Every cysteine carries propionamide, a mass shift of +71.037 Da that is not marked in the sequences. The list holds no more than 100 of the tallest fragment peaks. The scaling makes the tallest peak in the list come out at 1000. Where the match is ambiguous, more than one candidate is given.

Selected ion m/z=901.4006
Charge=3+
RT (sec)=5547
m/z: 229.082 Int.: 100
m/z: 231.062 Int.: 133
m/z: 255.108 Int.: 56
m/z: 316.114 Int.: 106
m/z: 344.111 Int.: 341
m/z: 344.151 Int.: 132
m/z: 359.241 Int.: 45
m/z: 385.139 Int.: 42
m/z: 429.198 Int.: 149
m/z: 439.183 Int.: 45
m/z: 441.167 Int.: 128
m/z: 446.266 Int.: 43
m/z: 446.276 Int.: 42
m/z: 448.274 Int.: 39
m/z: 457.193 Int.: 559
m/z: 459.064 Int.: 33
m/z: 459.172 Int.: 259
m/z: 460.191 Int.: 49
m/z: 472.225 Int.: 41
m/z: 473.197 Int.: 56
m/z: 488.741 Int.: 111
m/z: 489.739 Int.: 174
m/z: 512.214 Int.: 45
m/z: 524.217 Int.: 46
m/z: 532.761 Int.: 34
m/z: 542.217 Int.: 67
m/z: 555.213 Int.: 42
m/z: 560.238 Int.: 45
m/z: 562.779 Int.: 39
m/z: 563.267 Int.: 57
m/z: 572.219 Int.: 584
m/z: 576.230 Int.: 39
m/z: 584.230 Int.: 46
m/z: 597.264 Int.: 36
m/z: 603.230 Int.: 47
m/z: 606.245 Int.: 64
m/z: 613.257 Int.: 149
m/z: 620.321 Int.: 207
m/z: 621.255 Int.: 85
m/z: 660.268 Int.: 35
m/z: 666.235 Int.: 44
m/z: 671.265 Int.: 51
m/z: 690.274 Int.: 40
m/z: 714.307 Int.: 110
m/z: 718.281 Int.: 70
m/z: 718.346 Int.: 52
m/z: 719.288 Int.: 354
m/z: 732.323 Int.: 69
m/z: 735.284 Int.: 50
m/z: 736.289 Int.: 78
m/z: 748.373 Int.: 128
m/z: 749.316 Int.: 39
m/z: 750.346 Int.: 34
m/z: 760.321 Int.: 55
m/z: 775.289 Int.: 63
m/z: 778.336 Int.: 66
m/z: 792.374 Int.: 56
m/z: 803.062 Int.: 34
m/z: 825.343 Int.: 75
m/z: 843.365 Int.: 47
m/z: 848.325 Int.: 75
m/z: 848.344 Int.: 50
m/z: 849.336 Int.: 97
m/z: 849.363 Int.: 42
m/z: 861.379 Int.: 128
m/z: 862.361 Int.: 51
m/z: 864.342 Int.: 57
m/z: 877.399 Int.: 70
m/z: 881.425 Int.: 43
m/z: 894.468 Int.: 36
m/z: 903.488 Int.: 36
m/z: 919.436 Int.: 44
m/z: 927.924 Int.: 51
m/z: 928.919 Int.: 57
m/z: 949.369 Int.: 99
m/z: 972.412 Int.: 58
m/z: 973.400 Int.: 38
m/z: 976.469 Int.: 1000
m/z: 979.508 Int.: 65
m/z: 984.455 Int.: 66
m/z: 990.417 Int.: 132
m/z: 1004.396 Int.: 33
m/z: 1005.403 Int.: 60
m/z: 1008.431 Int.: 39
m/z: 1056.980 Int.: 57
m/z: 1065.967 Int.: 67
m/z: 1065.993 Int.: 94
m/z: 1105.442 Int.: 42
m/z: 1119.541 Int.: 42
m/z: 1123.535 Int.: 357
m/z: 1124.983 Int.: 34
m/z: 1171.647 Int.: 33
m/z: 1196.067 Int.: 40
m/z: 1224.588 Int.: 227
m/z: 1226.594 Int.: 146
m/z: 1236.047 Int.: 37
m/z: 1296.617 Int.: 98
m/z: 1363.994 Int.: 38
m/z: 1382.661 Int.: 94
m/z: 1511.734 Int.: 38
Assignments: y3 +ALR at 359.24 | y4 +S at 446.28 | y5 +C at 620.32 | y6 +Q at 748.37 | y8 +PM at 976.47 | y8^2 at 488.74 | y9 +F at 1123.54 | y10 +T at 1224.59 | y12 +SA at 1382.66 | y17^2 at 877.40 | y18^2 +T at 927.92 | y20^2 +FE at 1065.99 | b2 +[Acetyl]-AD at 229.08 | b3 +D at 344.11 | b4 +L at 457.19 | b5 +D at 572.22 | b6 +F at 719.29 | b7 +E at 848.33 | b8 +T at 949.37 | y13-18^2 at 718.35 | y20-18^2 at 1056.98 | b4-18 at 439.18 | a3 at 316.11 | a4 at 429.20 | int DD at 231.06 | int DDLD at 459.17
Rank 1: [Acetyl]-ADDLDFETGDAGASATFPMQCSALR
Probability: 99%
Lower-ranked matches: n/a
PTMs: acetylation on the N-terminus | Elemental formula: C113H172N30O43S2 | Mass error: +6.1 ppm | Bonds covered: 15 of 24 | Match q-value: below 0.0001 | Measured neutral mass: 2701.180 Da

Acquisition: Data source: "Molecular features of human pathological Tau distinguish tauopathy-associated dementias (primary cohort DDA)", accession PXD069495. Sampled organism(s): Homo sapiens. Sample details: material: cerebral cortex; clinical group: Alzheimer disease; extract: sarkosyl-insoluble fraction. Protease: trypsin. Data were collected on timsTOF Pro.